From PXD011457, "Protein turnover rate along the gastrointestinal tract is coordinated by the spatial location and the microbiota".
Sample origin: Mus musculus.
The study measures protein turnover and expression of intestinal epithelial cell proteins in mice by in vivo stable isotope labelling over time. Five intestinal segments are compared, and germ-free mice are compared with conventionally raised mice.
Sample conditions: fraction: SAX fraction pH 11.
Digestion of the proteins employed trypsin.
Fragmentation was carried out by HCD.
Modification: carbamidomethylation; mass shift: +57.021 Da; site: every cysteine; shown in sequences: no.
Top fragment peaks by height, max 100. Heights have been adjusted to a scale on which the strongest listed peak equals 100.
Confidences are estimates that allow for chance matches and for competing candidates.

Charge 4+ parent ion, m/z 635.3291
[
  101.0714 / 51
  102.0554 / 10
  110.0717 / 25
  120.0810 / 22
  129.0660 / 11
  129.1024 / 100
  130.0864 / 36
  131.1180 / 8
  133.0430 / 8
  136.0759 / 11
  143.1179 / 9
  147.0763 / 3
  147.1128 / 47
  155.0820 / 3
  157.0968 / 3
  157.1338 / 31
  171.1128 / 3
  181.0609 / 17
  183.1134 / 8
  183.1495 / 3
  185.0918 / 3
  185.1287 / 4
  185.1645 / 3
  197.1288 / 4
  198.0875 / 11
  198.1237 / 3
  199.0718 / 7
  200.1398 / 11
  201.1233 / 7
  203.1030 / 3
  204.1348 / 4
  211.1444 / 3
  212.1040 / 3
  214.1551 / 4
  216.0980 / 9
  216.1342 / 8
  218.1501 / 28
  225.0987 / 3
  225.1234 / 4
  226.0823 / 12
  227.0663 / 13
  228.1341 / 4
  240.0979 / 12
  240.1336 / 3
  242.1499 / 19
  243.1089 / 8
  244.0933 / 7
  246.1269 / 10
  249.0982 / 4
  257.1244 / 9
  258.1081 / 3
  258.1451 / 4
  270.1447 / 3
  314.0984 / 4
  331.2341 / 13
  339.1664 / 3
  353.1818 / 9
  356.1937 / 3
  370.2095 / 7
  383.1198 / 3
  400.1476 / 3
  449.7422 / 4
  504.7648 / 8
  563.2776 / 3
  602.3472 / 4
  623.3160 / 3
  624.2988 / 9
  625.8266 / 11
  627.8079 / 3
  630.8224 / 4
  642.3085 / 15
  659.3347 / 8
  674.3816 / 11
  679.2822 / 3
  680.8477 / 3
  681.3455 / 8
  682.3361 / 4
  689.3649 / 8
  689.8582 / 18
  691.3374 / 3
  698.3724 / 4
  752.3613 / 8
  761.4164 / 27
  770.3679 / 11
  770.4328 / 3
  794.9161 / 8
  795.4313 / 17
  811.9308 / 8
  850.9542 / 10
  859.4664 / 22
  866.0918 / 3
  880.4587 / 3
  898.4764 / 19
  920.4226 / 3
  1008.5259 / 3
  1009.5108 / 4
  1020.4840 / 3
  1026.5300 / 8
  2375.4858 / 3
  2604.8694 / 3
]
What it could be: {"QDSSKLQENLQQLQHSTNQLAK": "almost certain"}
Modifications: none; Theoretical neutral mass: 2537.2834 Da; Precursor error: +1.5 ppm; Share of listed intensity explained: 69%; Backbone bonds with an ion: 11 of 21; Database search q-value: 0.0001; Protein: Syntaxin-12 (Stx12, Q9ER00); Protein positions: 54-75
Peak assignments: [(101.0714, "a1"), (102.0554, "imm. E"), (110.0717, "imm. H"), (129.1024, "y1-H2O"), (130.0864, "y1-NH3"), (147.1128, "y1"), (157.1338, "internal LA-CO"), (185.1287, "internal LA"), (198.1237, "internal SK-H2O"), (200.1398, "y2-H2O"), (201.1233, "y2-NH3"), (214.1551, "internal LQ-CO"), (216.0980, "a2"), (216.1342, "internal SK"), (218.1501, "y2"), (225.0987, "internal HS"), (226.0823, "b2-H2O"), (227.0663, "b2-NH3"), (228.1341, "internal NL"), (240.0979, "internal QE-H2O"), (242.1499, "internal LQ"), (243.1089, "internal NQ"), (244.0933, "b2"), (257.1244, "internal QQ"), (258.1081, "internal QE"), (314.0984, "b3-NH3"), (331.2341, "y3"), (356.1937, "internal NLQ"), (370.2095, "internal LQQ"), (400.1476, "b4-H2O"), (449.7422, "y8++"), (504.7648, "y9-H2O++"), (563.2776, "b10-H2O++"), (625.8266, "y11-NH3++"), (627.8079, "b11-NH3++"), (630.8224, "precursor-H2O++++"), (642.3085, "b6-NH3"), (659.3347, "b6"), (674.3816, "y6"), (689.3649, "y12-H2O++"), (689.8582, "y12-NH3++"), (691.3374, "b12-H2O++"), (698.3724, "y12++"), (761.4164, "y7"), (770.3679, "b7-NH3"), (811.9308, "y14++"), (880.4587, "y8-H2O"), (898.4764, "y8"), (1008.5259, "y9-H2O"), (1009.5108, "y9-NH3"), (1026.5300, "y9")]